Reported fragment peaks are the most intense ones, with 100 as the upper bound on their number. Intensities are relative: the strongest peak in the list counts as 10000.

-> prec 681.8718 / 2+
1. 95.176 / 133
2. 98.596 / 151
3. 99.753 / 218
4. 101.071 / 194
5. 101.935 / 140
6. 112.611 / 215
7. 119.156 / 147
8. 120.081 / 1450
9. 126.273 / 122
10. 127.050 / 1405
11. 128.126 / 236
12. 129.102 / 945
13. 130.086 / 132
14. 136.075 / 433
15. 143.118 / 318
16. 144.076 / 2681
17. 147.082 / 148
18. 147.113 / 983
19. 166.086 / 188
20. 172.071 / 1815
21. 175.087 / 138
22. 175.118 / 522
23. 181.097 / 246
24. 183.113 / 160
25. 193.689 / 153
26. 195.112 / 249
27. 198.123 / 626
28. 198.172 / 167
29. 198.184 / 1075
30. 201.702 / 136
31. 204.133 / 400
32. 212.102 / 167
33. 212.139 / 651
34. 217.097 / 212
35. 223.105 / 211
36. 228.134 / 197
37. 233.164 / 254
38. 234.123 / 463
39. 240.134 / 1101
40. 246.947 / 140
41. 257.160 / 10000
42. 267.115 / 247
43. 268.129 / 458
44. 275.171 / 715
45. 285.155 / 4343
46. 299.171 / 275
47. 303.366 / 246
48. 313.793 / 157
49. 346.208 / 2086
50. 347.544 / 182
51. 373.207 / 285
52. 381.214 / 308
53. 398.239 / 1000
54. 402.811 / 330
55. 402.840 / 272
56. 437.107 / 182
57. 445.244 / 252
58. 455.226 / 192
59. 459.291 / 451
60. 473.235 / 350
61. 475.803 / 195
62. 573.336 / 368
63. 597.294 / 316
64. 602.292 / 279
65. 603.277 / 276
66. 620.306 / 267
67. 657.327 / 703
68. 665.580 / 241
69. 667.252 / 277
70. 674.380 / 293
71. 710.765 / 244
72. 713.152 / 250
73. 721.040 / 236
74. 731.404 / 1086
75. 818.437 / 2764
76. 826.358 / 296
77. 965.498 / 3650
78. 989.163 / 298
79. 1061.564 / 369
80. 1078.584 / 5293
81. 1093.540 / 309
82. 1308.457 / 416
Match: (cam)-NILFSGTNIAAGK (prob. 80%)
Observed mass: 1361.729 Da
Identified fragments: 120.081 is imm(F), 129.102 is y(1)-H2O+, 130.086 is y(1)-NH3+, 144.076 is a(1)+, 147.113 is y(1)+, 172.071 is b(1)+, 204.133 is y(2)+, 228.134 is int. NI, 257.160 is a(2)+, 268.129 is b(2)-NH3+, 275.171 is y(3)+, 285.155 is b(2)+, 299.171 is int. NIA, 346.208 is y(4)+, 381.214 is b(3)-NH3+, 398.239 is b(3)+, 459.291 is y(5)+, 573.336 is y(6)+, 674.380 is y(7)+, 731.404 is y(8)+, 818.437 is y(9)+, 965.498 is y(10)+, 1061.564 is y(11)-NH3+, 1078.584 is y(11)+

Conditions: Source species: Schistosoma mansoni. Sample conditions: material: esophageal fragment of adult worm; time: adult, 45 days after mouse infection. Proteolytic enzyme: trypsin. The instrument in this experiment was Q Exactive HF.